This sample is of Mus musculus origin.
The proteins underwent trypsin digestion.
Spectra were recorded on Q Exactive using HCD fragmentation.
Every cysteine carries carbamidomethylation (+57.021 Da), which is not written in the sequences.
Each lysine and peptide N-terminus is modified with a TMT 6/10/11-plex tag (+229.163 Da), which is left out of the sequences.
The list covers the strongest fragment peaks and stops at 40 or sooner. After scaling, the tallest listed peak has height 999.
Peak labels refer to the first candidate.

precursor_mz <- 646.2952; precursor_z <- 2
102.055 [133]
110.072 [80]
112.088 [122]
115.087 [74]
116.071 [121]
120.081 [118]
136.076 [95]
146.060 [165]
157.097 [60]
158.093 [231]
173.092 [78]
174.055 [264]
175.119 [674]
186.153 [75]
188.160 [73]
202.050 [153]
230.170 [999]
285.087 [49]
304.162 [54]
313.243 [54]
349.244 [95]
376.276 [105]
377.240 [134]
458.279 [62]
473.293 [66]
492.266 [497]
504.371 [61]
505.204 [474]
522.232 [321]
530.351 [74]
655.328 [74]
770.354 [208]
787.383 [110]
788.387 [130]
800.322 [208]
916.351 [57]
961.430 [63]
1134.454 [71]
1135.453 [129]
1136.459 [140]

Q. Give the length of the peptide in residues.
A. Length: 7 residues.

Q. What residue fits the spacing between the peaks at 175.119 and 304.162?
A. The interval measures 129.043 and matches glutamate (E), residue mass 129.043.

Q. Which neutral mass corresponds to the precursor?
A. 1290.576 Da [(m/z − 1.00728) × 2].

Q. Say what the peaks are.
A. 175.119 = y_1, 304.162 = y_2, 522.232 = y_3, 800.322 = y_5, 377.240 = b_1, 492.266 = b_2, 655.328 = b_3, 770.354 = b_4, 158.093 = y_1-NH3, 505.204 = y_3-NH3, 349.244 = a_1, 102.055 = Imm-E, 112.088 = Imm-R-NH3, 120.081 = Imm-F, 136.076 = Imm-Y, 230.170 = intact tag

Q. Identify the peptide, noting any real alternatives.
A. FDYDW(diox)ER (prob. 90%)